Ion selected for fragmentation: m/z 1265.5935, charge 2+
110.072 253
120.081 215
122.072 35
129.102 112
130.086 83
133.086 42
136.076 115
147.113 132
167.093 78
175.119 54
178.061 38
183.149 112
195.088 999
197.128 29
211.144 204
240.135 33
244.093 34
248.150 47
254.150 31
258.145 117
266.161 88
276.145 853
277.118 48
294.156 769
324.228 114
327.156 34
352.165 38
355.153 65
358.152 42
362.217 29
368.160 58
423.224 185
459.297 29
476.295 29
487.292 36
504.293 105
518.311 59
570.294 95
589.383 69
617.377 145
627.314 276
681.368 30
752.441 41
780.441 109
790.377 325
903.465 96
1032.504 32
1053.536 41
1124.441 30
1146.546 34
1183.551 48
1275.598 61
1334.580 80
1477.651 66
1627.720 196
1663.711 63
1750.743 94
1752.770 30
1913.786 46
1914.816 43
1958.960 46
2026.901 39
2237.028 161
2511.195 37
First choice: HGVPLLYSGESDENEIYGFFEK
How sure: confident
Mods: none; Elemental formula: C116H164N26O38; Cleavages seen: 16 of 21; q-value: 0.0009; Neutral mass: 2529.172 Da; Stretches of unproven order: H1-G2, P4-L5, G9-E10, S11-D12, F20-E21
Peak identities: 110.072: immonium H, 120.081: immonium F, 129.102: y1-H2O, 130.086: y1-NH3, 136.076: immonium Y, 147.113: y1, 167.093: a2, 183.149: internal PL-CO, 195.088: b2, 197.128: internal VP, 211.144: internal PL, 244.093: internal EN, 254.150: internal GVP, 258.145: y2-H2O, 266.161: a3, 276.145: b3-H2O, 277.118: internal FE, 294.156: b3, 324.228: internal PLL, 352.165: internal GFF, 368.160: internal YGF, 423.224: y3, 476.295: a5, 487.292: internal PLLY, 504.293: b5, 570.294: y4, 589.383: a6, 617.377: b6, 627.314: y5, 752.441: a7, 780.441: b7, 790.377: y6, 903.465: y7, 1032.504: y8, 1053.536: b10, 1146.546: y9, 1275.598: y10, 1477.651: y12, 1627.720: b15, 1663.711: y14, 1750.743: y15, 2026.901: y17, 2237.028: y19

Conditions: The study's record names Spodoptera frugiperda and Trichoplusia ni. Sample details: strain: Sf21; material: cells; extract: tryptic peptides, high pH reversed-phase prefractionated; method: MaxQuant Andromeda peak list, HCD FTMS. Proteolysis was carried out with trypsin. Peaks come from MaxQuant's processed lists, in which most multiply charged fragments are given as 1+.